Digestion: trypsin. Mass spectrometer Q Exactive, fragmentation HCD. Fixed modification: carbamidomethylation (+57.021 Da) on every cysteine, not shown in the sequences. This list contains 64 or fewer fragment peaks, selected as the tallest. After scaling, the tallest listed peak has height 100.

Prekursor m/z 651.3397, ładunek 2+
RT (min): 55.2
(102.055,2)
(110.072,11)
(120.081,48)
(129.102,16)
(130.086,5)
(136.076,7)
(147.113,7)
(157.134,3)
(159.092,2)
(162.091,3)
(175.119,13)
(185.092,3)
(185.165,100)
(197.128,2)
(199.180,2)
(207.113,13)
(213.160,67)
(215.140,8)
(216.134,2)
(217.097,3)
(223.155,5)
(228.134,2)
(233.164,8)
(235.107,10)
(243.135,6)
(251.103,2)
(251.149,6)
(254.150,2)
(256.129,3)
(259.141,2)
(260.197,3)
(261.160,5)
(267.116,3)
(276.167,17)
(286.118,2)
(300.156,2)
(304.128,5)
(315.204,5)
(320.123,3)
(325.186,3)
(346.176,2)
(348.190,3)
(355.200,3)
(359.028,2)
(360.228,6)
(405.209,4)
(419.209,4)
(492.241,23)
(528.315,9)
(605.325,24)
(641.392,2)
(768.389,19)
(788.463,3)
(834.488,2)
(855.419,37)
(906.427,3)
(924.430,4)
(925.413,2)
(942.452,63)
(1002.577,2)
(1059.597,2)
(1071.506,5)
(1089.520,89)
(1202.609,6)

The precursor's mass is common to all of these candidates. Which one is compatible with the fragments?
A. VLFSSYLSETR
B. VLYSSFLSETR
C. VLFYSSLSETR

A, namely VLFSSYLSETR.

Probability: 0.99
Fragment annotation:
E immonium 102.055
F immonium 120.081
Y immonium 136.076
y1 175.119
a2 185.165
int(FS-CO) 207.113
b2 213.160
int(FS-H2O) 217.097
int(LF-CO) 233.164
int(FS) 235.107
int(SY) 251.103
y2-NH3 259.141
int(LF) 261.160
y2 276.167
int(LFS) 348.190
b3 360.228
y3 405.209
y7-H2O 2+ 419.209
y4 492.241
y5 605.325
y6 768.389
y7 855.419
y8 942.452
y9-H2O 1071.506
y9 1089.520
y10 1202.609